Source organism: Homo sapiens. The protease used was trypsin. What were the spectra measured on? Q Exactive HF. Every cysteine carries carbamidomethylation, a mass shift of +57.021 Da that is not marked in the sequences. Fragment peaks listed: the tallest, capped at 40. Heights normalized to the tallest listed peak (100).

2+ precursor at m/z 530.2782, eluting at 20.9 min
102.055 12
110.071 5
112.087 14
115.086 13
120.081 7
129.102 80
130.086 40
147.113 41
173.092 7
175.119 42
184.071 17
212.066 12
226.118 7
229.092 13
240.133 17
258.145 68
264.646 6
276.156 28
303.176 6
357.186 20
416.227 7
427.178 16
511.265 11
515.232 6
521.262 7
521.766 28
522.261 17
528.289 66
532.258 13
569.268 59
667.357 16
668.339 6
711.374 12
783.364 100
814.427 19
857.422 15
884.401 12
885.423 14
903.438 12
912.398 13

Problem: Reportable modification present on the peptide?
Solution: No.

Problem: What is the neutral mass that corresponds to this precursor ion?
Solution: A neutral mass of 1058.542 Da follows from (m/z − 1.00728) × 2.

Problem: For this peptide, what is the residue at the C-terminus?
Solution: R (arginine).

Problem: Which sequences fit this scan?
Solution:
#1 NNFRPQQR [95%]

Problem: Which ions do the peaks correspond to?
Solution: R-NH3 immonium = 112.087, F immonium = 120.081, y1+ = 175.119, b2-NH3+ = 212.066, b2+ = 229.092, y4++ = 264.646, y2+ = 303.176, y6++ = 416.227, y4-NH3+ = 511.265, b4-NH3+ = 515.232, parent-H2O++ = 521.262, parent-NH3++ = 521.766, y4+ = 528.289, b4+ = 532.258, y5-NH3+ = 667.357, y6-NH3+ = 814.427, b7+ = 885.423

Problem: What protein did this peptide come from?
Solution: Receptor-type tyrosine-protein phosphatase gamma (PTPRG, P23470), residues 304 to 311.

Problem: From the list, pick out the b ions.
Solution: b2, b4 and b7.